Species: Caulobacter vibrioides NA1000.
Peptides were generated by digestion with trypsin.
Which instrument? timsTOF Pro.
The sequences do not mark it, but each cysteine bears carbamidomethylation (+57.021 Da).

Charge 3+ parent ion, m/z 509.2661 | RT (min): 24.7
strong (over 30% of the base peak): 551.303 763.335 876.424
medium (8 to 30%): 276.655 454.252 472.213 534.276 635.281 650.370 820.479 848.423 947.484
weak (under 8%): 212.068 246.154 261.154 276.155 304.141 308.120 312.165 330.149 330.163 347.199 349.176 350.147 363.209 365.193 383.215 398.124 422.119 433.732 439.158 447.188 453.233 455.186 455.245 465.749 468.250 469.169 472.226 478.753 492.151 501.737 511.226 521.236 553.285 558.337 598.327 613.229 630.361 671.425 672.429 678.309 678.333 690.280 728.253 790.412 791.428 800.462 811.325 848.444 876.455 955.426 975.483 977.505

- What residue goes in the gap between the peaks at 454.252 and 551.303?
  That is a gap of 97.051, so it matches proline (P) (residue mass 97.053).

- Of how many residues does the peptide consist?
  A total of 14 residues.

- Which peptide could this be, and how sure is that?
  1) RAEDYAGLVPAHAR: very strong, 99%

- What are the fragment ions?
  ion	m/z
y2	246.154
y5^2+	276.155
y3	383.215
y4	454.252
b4-NH3	455.186
b4	472.213
y5-NH3	534.276
y5	551.303
b5	635.281
y6	650.370
b7	763.335
y8	820.479
a8	848.423
b8	876.424
b9	975.483